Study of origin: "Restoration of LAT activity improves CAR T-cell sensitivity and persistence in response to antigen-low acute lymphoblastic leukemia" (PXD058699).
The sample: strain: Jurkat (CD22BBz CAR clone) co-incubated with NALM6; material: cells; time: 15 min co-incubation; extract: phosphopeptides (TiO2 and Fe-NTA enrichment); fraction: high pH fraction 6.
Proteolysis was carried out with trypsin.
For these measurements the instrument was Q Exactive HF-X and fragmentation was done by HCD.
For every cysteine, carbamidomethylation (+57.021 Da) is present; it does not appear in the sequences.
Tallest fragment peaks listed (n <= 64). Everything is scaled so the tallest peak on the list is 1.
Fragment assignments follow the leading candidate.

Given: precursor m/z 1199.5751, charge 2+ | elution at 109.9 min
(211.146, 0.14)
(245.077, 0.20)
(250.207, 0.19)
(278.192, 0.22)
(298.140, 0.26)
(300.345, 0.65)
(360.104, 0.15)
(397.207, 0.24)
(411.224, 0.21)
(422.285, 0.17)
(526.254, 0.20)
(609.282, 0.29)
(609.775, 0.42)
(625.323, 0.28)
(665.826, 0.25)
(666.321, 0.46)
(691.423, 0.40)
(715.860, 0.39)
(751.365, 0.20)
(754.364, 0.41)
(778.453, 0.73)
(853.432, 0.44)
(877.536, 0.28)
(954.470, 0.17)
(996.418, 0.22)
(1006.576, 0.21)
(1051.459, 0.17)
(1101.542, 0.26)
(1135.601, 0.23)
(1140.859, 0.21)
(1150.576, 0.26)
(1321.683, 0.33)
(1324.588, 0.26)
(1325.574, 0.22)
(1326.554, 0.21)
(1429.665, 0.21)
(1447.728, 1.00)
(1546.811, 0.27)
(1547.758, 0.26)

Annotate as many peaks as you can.
422.285 is y4, 691.423 is y7 +PAT, 778.453 is y8 +S, 877.536 is y9 +V, 1006.576 is y10 +E, 1135.601 is y11 +E, 1321.683 is y12 +W, 397.207 is b4, 625.323 is b6 +LD, 754.364 is b7 +E, 853.432 is b8 +V, 1447.728 is y14-H3PO4, 1546.811 is y15-H3PO4, 1150.576 is prec-H3PO4^2, 245.077 is internal DE, 298.140 is internal PAE, 411.224 is internal PAEL, 526.254 is internal PAELD

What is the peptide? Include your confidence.
VPAELDEVGS[+79.9663]WEEVSPATAAVR[+6.0201] (confident)

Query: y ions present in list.
y4, y7, y8, y9, y10, y11 and y12.

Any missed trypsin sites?
None.

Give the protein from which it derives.
Rho GTPase-activating protein 27 (ARHGAP27, Q6ZUM4), residues 472 to 493.